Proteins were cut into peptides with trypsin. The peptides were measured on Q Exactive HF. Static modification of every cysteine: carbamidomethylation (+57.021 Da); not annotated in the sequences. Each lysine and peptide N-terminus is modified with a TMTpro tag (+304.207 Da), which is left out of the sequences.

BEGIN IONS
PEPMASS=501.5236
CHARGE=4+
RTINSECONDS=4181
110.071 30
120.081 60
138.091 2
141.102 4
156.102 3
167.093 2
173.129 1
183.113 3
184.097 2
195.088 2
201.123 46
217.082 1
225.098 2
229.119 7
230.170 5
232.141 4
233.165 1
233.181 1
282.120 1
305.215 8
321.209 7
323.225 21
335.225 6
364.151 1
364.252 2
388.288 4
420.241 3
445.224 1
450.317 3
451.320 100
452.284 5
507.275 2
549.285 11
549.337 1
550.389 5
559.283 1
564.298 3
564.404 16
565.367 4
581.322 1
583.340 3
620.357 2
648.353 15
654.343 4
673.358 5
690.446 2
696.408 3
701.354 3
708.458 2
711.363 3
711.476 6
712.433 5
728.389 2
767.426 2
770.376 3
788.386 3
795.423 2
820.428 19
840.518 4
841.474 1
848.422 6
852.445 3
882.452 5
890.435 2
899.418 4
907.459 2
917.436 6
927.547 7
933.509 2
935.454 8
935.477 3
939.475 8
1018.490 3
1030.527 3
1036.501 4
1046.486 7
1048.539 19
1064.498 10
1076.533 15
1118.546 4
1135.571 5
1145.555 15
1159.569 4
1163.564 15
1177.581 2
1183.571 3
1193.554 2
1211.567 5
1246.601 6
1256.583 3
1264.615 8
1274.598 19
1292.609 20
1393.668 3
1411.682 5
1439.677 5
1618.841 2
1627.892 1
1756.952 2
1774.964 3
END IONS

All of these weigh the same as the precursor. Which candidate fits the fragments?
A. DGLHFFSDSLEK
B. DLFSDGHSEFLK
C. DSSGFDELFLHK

Answer B: DLFSDGHSEFLK.

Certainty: secure, 98%
Peak identities: 451.320 y(1); 564.404 y(2); 711.476 y(3); 840.518 y(4); 927.547 y(5); 420.241 b(1); 767.426 b(4); 882.452 b(5); 939.475 b(6); 1076.533 b(7); 1163.564 b(8); 1292.609 b(9); 1439.677 b(10); 1145.555 b(8)-H2O; 1274.598 b(9)-H2O; 1048.539 a(7); 1135.571 a(8); 1264.615 a(9); 1411.682 a(10); 167.093 internal GH-CO; 195.088 internal GH; 217.082 internal SE; 225.098 internal HS; 282.120 internal GHS; 364.151 internal SEF; 110.071 Imm-H; 120.081 Imm-F; 305.215 intact tag